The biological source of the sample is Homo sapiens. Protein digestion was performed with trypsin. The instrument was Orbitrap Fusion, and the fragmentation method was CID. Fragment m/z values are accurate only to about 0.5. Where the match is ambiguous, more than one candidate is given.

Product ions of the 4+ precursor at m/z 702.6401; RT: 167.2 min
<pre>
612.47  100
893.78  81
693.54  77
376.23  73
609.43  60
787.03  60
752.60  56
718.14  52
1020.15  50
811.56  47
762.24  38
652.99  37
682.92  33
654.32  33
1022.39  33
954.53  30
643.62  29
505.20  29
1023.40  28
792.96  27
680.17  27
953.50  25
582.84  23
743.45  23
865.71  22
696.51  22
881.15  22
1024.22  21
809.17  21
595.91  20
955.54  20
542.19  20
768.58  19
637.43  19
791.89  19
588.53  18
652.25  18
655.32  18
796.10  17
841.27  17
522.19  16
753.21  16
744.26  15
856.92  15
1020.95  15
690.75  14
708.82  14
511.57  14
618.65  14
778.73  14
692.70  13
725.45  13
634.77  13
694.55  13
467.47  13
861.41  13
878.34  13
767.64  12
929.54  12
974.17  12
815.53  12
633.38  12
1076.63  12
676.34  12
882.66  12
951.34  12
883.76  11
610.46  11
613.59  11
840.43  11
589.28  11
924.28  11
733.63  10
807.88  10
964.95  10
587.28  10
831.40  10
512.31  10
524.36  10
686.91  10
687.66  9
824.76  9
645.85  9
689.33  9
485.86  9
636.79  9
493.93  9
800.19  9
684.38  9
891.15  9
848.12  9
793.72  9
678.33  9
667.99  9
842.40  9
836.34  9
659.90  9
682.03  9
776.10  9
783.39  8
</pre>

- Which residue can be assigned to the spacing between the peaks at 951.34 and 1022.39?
  The gap comes to 71.05. The residue that fits is alanine (A), residue mass 71.04.

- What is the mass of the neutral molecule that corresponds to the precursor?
  In daltons, 2806.531, from (m/z − 1.00728) × 4.

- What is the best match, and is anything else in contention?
  AVDHINSTIAPALISSGLSVVEQEK(tmt)
Chance of being right: 99%

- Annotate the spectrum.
  376.23,y1
505.20,y2
633.38,y3
762.24,y4
861.41,y5
609.43,y9++
893.78,y15++
951.34,b9
1022.39,b10
595.91,b12++
652.25,b13++
708.82,b14++
752.60,b15++
796.10,b16++
881.15,b18++
974.17,b20++
787.03,b16-H2O++